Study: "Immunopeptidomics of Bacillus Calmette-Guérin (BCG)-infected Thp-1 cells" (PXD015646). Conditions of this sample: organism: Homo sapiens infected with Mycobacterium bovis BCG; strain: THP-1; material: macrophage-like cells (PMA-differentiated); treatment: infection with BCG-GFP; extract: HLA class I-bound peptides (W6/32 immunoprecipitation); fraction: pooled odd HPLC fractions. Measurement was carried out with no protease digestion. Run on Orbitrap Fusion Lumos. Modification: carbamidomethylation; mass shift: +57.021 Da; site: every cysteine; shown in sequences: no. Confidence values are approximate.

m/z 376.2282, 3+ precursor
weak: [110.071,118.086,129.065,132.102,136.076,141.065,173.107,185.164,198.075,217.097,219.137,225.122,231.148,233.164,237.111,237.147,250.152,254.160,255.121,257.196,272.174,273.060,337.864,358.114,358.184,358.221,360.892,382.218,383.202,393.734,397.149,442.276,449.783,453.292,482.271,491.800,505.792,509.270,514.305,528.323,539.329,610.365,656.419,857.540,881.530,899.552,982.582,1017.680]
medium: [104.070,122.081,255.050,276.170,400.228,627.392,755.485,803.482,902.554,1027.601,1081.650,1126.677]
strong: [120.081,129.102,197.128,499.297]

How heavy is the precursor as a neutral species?
Subtract 1.00728 from the m/z and multiply the result by 3: 1125.663 Da.

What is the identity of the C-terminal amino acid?
V, that is, valine.

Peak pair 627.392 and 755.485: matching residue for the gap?
A residue mass of 128.095, that of lysine (K), matches the observed gap of 128.093.

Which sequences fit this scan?
(pyro)-QLFKKPRQV
Certainty: 99%

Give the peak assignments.
118.086 -> y1 | 120.081 -> Imm-F | 197.128 -> a2 | 225.122 -> b2 | 250.152 -> y4^2+ | 382.218 -> int(PRQ) | 482.271 -> b4-18 | 499.297 -> y4 | 610.365 -> b5-18 | 627.392 -> y5 | 755.485 -> y6 | 881.530 -> b7 | 902.554 -> y7

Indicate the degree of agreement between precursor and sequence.
The error is -2.7 ppm relative to the theoretical m/z of 376.2292.